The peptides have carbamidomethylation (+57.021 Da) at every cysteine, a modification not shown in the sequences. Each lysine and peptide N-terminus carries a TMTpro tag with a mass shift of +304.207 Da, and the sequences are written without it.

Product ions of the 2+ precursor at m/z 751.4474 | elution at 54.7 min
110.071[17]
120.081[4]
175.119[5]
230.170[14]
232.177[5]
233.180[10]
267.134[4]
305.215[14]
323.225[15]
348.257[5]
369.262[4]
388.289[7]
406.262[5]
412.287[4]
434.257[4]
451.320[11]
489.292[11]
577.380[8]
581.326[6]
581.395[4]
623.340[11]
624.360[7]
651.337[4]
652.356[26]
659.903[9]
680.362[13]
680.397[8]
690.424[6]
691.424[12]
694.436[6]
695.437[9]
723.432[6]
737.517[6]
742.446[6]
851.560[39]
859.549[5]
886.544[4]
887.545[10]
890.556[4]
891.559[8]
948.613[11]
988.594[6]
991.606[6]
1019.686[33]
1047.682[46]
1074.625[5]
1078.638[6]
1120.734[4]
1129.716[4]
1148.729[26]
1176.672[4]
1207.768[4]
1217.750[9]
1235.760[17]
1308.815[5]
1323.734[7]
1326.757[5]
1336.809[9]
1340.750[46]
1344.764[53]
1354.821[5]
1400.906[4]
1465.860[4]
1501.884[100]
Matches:
* KNPVTSTF (prob. 99%)
Modifications: only the fixed ones | Error: +0.3 ppm | Explained intensity: 45% | Bond coverage: 7 of 7 | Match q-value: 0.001 | From protein: 5'-AMP-activated protein kinase catalytic subunit alpha-1 (Prkaa1, P54645) | Organism: Rattus norvegicus | Measured neutral mass: 1500.880 Da | Cleavage: one end was not made by the enzyme | Residues whose order the peaks leave open: none
Assigned peaks:
110.071[17] "unassigned"
120.081[4] "Imm-F"
175.119[5] "unassigned"
230.170[14] "unassigned"
232.177[5] "unassigned"
233.180[10] "unassigned"
267.134[4] "y2"
305.215[14] "whole tag"
323.225[15] "unassigned"
348.257[5] "unassigned"
369.262[4] "unassigned"
388.289[7] "unassigned"
406.262[5] "unassigned"
412.287[4] "unassigned"
434.257[4] "unassigned"
451.320[11] "unassigned"
489.292[11] "unassigned"
577.380[8] "unassigned"
581.326[6] "unassigned"
581.395[4] "unassigned"
623.340[11] "unassigned"
624.360[7] "unassigned"
651.337[4] "y6"
652.356[26] "unassigned"
659.903[9] "b7-18^2+"
680.362[13] "unassigned"
680.397[8] "unassigned"
690.424[6] "unassigned"
691.424[12] "unassigned"
694.436[6] "unassigned"
695.437[9] "unassigned"
723.432[6] "unassigned"
737.517[6] "b1"
742.446[6] "prec-18^2+"
851.560[39] "b2"
859.549[5] "unassigned"
886.544[4] "unassigned"
887.545[10] "unassigned"
890.556[4] "unassigned"
891.559[8] "unassigned"
948.613[11] "b3"
988.594[6] "unassigned"
991.606[6] "unassigned"
1019.686[33] "a4"
1047.682[46] "b4"
1074.625[5] "unassigned"
1078.638[6] "unassigned"
1120.734[4] "a5"
1129.716[4] "unassigned"
1148.729[26] "b5"
1176.672[4] "unassigned"
1207.768[4] "a6"
1217.750[9] "b6-18"
1235.760[17] "b6"
1308.815[5] "a7"
1323.734[7] "unassigned"
1326.757[5] "unassigned"
1336.809[9] "b7"
1340.750[46] "unassigned"
1344.764[53] "unassigned"
1354.821[5] "unassigned"
1400.906[4] "unassigned"
1465.860[4] "unassigned"
1501.884[100] "prec"

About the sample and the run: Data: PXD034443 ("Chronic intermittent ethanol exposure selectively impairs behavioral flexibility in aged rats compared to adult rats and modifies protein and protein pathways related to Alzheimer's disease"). Origin (species): Rattus norvegicus. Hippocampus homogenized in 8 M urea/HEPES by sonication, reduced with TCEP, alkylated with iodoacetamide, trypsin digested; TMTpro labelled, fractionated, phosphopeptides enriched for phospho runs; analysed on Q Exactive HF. Sample details: material: hippocampus; time: aged (70 weeks old at start); tmt mix: ethanol gavage and water gavage rats; fraction: 13. The protease here was trypsin. These spectra were measured on Q Exactive HF.